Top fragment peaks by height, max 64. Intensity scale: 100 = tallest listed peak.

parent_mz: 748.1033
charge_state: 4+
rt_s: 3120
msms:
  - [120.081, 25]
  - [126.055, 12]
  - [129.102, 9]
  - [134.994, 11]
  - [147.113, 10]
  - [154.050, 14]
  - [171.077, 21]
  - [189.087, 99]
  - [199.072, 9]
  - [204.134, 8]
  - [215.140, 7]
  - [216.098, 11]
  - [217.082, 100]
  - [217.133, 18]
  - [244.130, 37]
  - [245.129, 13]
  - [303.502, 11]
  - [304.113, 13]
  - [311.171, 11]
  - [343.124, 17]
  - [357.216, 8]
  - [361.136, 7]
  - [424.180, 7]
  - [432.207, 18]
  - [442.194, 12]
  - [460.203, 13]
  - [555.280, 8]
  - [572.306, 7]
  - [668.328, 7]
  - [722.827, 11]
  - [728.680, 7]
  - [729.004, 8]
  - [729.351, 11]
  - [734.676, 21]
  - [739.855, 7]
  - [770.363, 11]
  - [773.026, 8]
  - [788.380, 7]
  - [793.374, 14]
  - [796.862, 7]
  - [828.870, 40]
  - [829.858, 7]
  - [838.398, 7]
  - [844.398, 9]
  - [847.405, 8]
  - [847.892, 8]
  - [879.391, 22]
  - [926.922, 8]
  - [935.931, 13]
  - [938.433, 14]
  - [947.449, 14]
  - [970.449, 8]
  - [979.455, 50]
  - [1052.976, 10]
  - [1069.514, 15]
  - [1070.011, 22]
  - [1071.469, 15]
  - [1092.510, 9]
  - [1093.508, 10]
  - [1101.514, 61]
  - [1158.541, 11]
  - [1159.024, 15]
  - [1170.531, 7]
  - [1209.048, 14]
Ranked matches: {"SESGVITNPFSLTPDHHVYDAEELM[Oxidation]GK": "99%"}
Modifications: oxidation on M25 | Formula: C130H197N33O46S | Theoretical neutral mass: 2988.3811 Da | Mass error: +1.0 ppm | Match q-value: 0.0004 | Order taken from the database: S1-E2, P14-D15, Y19-D20, A21-M25
Assigned peaks: 120.081 immonium F, 129.102 y1-H2O, 147.113 y1, 189.087 a2, 199.072 b2-H2O, 204.134 y2, 215.140 internal IT, 216.098 internal TN, 217.082 b2, 217.133 internal PF-CO, 244.130 internal SGV, 245.129 internal PF, 304.113 b3, 343.124 b4-H2O, 357.216 internal SGVI, 361.136 b4, 432.207 a5, 442.194 b5-H2O, 460.203 b5, 555.280 b6-H2O, 722.827 y12 2+, 734.676 y19 3+, 770.363 b8-H2O, 788.380 b8, 793.374 y7, 828.870 y14 2+, 844.398 y8-CH4SO, 879.391 y15 2+, 926.922 y16-H2O 2+, 935.931 y16 2+, 947.449 y17-CH4SO 2+, 970.449 y17-H2O 2+, 979.455 y17 2+, 1052.976 y18 2+, 1069.514 y19-CH4SO 2+, 1070.011 y19-CH4SO 2+ isotope, 1071.469 y9, 1092.510 y19-H2O 2+, 1101.514 y19 2+, 1158.541 y20 2+, 1170.531 y10, 1209.048 y21 2+

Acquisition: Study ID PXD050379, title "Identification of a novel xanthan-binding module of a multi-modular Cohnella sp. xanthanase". This one is from Cohnella sp. Enzyme used for proteolysis: trypsin. Fragmentation by HCD; spectra measured on Q Exactive HF.